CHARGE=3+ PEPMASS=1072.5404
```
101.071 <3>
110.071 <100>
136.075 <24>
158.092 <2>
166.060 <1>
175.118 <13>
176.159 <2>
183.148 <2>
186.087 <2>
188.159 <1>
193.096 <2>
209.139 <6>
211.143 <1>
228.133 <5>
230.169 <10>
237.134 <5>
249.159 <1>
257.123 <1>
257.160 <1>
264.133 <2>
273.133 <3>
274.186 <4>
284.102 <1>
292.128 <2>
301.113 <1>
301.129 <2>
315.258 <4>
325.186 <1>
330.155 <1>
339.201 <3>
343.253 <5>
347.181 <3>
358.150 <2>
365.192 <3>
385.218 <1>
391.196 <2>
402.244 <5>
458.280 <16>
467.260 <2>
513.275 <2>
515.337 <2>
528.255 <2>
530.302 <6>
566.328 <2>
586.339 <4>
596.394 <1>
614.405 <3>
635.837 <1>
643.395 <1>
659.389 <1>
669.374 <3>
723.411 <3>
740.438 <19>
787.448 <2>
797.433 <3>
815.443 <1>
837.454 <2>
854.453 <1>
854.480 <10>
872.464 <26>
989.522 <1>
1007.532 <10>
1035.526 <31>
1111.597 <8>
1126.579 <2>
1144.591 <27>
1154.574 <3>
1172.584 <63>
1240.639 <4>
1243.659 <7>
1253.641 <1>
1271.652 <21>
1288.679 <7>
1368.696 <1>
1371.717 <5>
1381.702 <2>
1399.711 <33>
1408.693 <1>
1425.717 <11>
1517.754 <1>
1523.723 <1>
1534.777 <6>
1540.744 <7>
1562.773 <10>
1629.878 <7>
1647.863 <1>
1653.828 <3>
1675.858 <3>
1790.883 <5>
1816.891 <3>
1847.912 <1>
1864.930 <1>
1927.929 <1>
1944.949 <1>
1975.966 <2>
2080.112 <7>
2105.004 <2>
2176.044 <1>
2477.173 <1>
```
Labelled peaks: immonium Q 101.071, immonium H 110.071, immonium Y 136.075, y1-NH3 158.092, y1 175.118, internal-PI-CO 183.148, internal-QG 186.087, internal-HV-CO 209.139, internal-PI 211.143, internal-VQ 228.133, whole tag 230.169, internal-HV 237.134, internal-QQ 257.123, y2-NH3 257.160, internal-QY-CO 264.133, internal-YH-CO 273.133, y2 274.186, internal-QY 292.128, internal-DGQ 301.113, internal-YH 301.129, a1 315.258, internal-NPI 325.186, internal-PIQ 339.201, b1 343.253, internal-GYH 358.150, internal-HVQ 365.192, y3-NH3 385.218, internal-VQY 391.196, y3 402.244, b2 458.280, internal-PIQQ 467.260, y4-NH3 513.275, internal-YHVQ 528.255, y4 530.302, internal-PIQQV 566.328, b3 586.339, b4-H2O 669.374, y6-NH3 723.411, y6 740.438, a5 787.448, b5-H2O 797.433, b5 815.443, y7-NH3 837.454, b6-H2O 854.453, y7 854.480, b6 872.464, a7 1007.532, b7 1035.526, y9 1111.597, a8 1144.591, b8-H2O 1154.574, b8 1172.584, y10 1240.639, a9 1243.659, b9-H2O 1253.641, b9 1271.652, y11 1368.696, a10 1371.717, b10-H2O 1381.702, b10 1399.711, y12-NH3 1408.693, y12 1425.717, y13-NH3 1523.723, a11 1534.777, y13 1540.744, b11 1562.773, a12 1647.863, y14 1653.828, b12 1675.858, b13 1790.883, y15 1816.891, b14 1847.912, y16-NH3 1927.929, y16 1944.949, b15 1975.966, b16 2105.004, b17 2176.044
Sequence: (tmt)-IDQTQGYHVQYIDGQEAWNPIQQVR
Probability: 0.99
PTMs: a TMT 6/10/11-plex tag on the N-terminus; Calculated monoisotopic mass: 3214.5999 Da; Error: -0.2 ppm; Intensity explained: 92%; Bonds covered: 22 of 24; Neutral mass: 3214.599 Da

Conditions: Species: Nematostella vectensis. Conditions of this sample: material: decellularized mesoglea (extracellular matrix). Cleaved with trypsin. Instrument: Q Exactive.